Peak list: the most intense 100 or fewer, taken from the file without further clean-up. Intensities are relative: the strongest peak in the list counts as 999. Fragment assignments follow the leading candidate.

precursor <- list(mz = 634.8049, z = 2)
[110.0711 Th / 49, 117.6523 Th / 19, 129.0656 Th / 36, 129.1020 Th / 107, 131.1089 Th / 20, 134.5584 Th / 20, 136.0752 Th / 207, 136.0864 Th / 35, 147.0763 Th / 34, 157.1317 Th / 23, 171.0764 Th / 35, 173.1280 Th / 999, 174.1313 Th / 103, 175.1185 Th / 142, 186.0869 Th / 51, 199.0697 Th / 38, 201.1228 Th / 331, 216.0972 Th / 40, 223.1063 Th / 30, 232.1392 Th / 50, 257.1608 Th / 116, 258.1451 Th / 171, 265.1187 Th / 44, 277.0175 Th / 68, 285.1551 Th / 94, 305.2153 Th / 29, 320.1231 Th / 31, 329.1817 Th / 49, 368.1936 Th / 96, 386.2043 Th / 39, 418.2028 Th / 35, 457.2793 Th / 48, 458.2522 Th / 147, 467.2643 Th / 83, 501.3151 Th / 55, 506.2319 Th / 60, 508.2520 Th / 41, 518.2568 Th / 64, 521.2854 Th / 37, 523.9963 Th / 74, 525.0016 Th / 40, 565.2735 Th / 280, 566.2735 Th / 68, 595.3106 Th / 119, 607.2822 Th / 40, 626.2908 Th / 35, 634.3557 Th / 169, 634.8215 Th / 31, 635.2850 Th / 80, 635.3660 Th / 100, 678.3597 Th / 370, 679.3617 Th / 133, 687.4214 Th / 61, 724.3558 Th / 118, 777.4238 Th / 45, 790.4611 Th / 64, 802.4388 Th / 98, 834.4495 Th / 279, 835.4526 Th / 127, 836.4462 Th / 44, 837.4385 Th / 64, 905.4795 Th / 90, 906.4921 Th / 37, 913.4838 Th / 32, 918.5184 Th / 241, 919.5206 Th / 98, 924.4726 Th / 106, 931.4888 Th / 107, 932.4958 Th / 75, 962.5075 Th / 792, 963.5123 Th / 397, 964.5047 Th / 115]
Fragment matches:
458.2522: y3+
175.1185: y1+
595.3106: y4+
724.3558: y5+
924.4726: y7+
518.2568: y8-NH3++
837.4385: y6+
110.0711: immonium H
199.0697: b2-H2O+
626.2908: p-NH3++
Match: ESQSIEHPWR (90%)
PTMs: none
Monoisotopic mass: 1267.5945 Da
Precursor error: +0.5 ppm
Share of listed intensity explained: 11%
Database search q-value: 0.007
From protein: Sugar transport protein 1 (STP1, P23586)
Position in protein: 264-273
Protein's organism: Arabidopsis thaliana
Observed mass: 1267.595 Da

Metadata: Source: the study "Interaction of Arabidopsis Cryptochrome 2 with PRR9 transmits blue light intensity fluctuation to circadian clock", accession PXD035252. Sampled organism(s): Arabidopsis thaliana. Digestion was done with trypsin. Tandem mass spectra were obtained on Orbitrap Fusion Lumos by means of HCD fragmentation.